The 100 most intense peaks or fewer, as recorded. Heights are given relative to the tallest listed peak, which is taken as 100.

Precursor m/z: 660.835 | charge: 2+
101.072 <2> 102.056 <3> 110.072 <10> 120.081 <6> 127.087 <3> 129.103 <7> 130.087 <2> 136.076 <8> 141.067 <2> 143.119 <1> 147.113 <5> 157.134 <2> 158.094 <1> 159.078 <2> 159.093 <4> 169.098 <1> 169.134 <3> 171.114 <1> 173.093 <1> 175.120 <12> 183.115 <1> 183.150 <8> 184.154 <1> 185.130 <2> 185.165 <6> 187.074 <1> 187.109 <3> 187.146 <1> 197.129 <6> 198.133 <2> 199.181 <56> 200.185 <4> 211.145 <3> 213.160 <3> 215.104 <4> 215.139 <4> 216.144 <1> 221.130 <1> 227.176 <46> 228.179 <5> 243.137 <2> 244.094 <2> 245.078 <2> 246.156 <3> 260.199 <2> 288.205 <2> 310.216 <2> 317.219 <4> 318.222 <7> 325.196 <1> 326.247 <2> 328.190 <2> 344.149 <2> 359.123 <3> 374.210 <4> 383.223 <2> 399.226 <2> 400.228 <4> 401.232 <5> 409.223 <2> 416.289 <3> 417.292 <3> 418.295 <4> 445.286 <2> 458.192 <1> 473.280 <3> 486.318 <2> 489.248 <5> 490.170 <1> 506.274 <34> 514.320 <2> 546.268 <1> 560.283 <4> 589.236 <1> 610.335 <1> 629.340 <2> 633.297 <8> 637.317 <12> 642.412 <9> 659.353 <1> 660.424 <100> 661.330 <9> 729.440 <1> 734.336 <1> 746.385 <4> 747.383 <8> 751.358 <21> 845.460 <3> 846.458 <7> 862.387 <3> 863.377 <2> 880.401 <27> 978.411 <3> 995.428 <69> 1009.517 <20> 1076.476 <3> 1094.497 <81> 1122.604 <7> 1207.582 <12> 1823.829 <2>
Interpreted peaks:
y1 +R: 175.12
y2 +A: 246.16
y3 +Y: 409.22
y4 +P: 506.27
y5 +M: 637.32
y6 +N: 751.36
y7 +E: 880.40
y8 +D: 995.43
y9 +V: 1094.50
y10 +L: 1207.58
b2 +IL: 227.18
b3 +V: 326.25
y1-17: 158.09
y4-17: 489.25
y6-17: 734.34
y7-18: 862.39
y7-17: 863.38
a2: 199.18
internal-LV-28: 185.17
internal-VD-28: 187.11
internal-LV: 213.16
internal-VD: 215.10
internal-EN: 244.09
internal-DE: 245.08
internal-LVD: 328.19
internal-VDE: 344.15
internal-DEN: 359.12
internal-VDEN: 458.19
imm. E: 102.06
imm. Y: 136.08
a2 M+1: 200.19
b2 M+1: 228.18
Ranking:
- ILVDENMPYAR (confidence 0.99)
Modifications: none
Formula: C58H93N15O18S
Share of listed intensity explained: 57%
Cleavages seen: 10 of 10
Protein match: Erythronate-4-phosphate dehydrogenase (pdxB, A0A0M7G5B6)
Residues: 27-37
Taxon: Enterobacter cloacae
Observed mass: 1319.655 Da
Order not fixed by the main ion series: none

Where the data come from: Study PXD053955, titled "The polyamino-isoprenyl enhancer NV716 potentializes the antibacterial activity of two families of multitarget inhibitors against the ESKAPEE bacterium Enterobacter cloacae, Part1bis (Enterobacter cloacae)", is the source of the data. organism=Enterobacter cloacae. Experimental condition: strain: ATCC 23355; material: cell lysate; extract: streptavidin enrichment of click-labelled proteins. Peptides were generated by digestion with trypsin. Source instrument: Q Exactive Plus. The peak lists were processed by MaxQuant, which moves fragments of known charge to their 1+ m/z.